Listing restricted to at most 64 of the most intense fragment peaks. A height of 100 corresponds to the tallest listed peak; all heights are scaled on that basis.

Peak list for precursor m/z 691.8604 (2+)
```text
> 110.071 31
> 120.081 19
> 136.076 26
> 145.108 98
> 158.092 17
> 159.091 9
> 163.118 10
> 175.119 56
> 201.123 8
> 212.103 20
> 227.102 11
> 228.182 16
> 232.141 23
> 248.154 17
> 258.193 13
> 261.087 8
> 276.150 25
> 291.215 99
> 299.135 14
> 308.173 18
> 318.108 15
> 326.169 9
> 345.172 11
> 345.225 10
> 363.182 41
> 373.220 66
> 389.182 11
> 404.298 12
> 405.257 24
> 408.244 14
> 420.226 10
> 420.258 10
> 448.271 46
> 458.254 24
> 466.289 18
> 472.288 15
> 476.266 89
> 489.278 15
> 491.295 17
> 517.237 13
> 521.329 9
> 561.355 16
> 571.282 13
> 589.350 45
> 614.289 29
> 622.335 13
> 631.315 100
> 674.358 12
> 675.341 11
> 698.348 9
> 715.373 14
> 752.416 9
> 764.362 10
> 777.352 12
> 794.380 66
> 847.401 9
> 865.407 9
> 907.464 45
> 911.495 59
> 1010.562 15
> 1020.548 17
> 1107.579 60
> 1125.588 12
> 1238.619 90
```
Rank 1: [+144.1021]-MSLLYPNSTGR
Chance of being right: 99%
Lower-ranked matches: -
Molecular formula: C57[13C]3H99N16[15N]O18S
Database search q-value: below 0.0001
Stretches of unproven order: P6-T9
Fragment ions:
  136.076 Imm-Y
  145.108 intact tag
  158.092 y(1)-NH3
  175.119 y(1)
  201.123 int(SL)
  212.103 int(PN)
  232.141 y(2)
  248.154 a(1)
  276.150 b(1)
  299.135 int(PNS)
  345.172 b(2)-H2O
  363.182 b(2)
  389.182 y(7)-NH3++
  448.271 a(3)
  458.254 b(3)-H2O
  476.266 b(3)
  517.237 y(5)-NH3
  561.355 a(4)
  589.350 b(4)
  614.289 y(6)-NH3
  631.315 y(6)
  752.416 b(5)
  777.352 y(7)-NH3
  794.380 y(7)
  907.464 y(8)
  1020.548 y(9)
  1107.579 y(10)

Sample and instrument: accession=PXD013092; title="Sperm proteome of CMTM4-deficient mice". This sample is of Mus musculus origin. The sample: material: sperm; itraq mix: Cmtm4 knockout and wild type. The protease used was trypsin. The mass spectrometer used for acquisition was Q Exactive.